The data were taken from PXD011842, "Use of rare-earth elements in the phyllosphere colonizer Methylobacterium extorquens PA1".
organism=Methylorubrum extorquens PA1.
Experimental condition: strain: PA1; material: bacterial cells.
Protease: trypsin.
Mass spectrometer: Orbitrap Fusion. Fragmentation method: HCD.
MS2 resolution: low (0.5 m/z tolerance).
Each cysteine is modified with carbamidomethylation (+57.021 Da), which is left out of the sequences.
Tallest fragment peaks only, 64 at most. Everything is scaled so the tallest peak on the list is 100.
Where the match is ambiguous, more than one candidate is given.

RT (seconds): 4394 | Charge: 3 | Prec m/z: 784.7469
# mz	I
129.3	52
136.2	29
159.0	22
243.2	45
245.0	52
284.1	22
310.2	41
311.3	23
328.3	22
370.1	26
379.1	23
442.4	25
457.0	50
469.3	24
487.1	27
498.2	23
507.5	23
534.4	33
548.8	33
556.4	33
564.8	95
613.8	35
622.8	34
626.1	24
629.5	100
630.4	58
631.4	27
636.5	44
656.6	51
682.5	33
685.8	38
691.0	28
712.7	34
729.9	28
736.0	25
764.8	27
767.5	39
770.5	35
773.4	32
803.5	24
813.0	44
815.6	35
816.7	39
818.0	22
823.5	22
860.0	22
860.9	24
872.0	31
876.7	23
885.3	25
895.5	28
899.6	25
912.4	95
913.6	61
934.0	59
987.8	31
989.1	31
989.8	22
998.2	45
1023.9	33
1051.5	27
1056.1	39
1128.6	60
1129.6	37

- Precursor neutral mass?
  2351.219 Da, obtained as 3 × (m/z − 1.00728).

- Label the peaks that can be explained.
  629.5 y7, 815.6 y8, 912.4 y9, 457.0 y9++, 507.5 y10++, 656.6 y13++, 876.7 y18++, 934.0 y19++, 622.8 y19+++, 998.2 y20++, 245.0 b2, 487.1 b4, 613.8 b12++, 895.5 y9-NH3, 803.5 y16-H2O++, 469.3 b4-H2O, 159.0 W immonium

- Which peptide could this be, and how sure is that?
  EDIENGAQALKGITPWPAVGSAK
Est. probability: 99%
Runners-up: none in contention

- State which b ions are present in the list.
  b2, b4 and b12.